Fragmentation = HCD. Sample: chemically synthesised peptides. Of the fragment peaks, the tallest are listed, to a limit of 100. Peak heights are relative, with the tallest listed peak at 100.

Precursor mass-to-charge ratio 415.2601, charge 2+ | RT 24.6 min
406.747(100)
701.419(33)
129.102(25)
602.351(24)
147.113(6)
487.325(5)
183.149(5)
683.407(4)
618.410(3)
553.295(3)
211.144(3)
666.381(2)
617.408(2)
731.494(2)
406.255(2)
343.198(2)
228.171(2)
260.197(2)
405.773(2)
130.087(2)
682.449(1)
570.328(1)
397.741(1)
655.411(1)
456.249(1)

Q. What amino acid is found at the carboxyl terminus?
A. Lysine (K).

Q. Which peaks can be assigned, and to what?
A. 147.113: y1; 260.197: y2; 487.325: y4; 602.351: y5; 701.419: y6; 228.171: b2; 343.198: b3; 570.328: b5; 683.407: b6; 129.102: y1-H2O; 130.087: y1-NH3; 211.144: b2-NH3; 553.295: b5-NH3; 666.381: b6-NH3; 655.411: a6; 406.255: parent-H2O++; 406.747: parent-NH3++; 456.249: int. DLNL

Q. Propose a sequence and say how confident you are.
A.
* KVDLNLK [firm]

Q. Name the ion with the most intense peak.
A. For m/z 406.747, the assignment is parent-NH3++: the whole peptide after loss of ammonia.